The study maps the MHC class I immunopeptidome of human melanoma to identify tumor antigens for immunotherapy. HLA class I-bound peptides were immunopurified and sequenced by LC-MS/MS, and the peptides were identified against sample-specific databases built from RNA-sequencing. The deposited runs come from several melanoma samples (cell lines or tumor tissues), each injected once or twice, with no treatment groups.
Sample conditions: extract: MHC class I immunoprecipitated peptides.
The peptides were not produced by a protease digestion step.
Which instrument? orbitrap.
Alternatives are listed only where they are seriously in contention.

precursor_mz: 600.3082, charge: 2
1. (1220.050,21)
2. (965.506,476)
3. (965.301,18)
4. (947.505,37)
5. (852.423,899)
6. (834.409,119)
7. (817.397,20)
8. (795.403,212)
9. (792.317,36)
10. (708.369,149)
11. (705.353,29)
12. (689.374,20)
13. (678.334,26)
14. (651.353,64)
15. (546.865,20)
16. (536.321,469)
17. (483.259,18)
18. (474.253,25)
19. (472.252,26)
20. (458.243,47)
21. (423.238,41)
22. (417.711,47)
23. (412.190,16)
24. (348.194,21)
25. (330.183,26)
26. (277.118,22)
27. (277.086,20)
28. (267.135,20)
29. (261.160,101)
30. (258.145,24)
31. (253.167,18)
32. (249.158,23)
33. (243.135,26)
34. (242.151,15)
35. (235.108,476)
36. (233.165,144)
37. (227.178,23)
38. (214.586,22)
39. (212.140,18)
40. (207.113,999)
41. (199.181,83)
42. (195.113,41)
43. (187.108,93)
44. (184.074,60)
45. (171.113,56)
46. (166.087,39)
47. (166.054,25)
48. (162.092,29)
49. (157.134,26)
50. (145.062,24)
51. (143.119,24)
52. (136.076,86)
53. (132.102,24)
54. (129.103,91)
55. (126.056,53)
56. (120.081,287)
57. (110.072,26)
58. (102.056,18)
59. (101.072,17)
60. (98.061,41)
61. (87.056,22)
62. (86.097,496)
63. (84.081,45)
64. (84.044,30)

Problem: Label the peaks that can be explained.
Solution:
86.097 imm(L/I)
120.081 imm(F)
143.119 internal-LG-CO
145.062 internal-GS
166.087 y(1)+
171.113 internal-LG
207.113 a(2)+
233.165 internal-FL-CO
235.108 b(2)+
258.145 internal-LGS
261.160 internal-FL
267.135 y(2)+
330.183 b(3)-H2O+
348.194 b(3)+
417.711 y(8)-H2O++
423.238 y(3)+
458.243 b(9)-H2O++
474.253 y(9)-H2O++
483.259 y(9)++
536.321 y(4)+
651.353 y(5)+
708.369 y(6)+
795.403 y(7)+
834.409 y(8)-H2O+
852.423 y(8)+
947.505 y(9)-H2O+
965.506 y(9)+

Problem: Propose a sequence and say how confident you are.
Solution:
* SFLGSGDLRTF - 99%

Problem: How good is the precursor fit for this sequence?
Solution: Since the calculated m/z is 600.3064, the error works out to +3.0 ppm.

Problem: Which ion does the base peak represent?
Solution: The identity of the m/z 207.113 peak is a(2)+: the first 2 residues (SF), charge 1+, minus CO.

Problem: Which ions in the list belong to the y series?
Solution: y1, y2, y3, y4, y5, y6, y7, y8 and y9.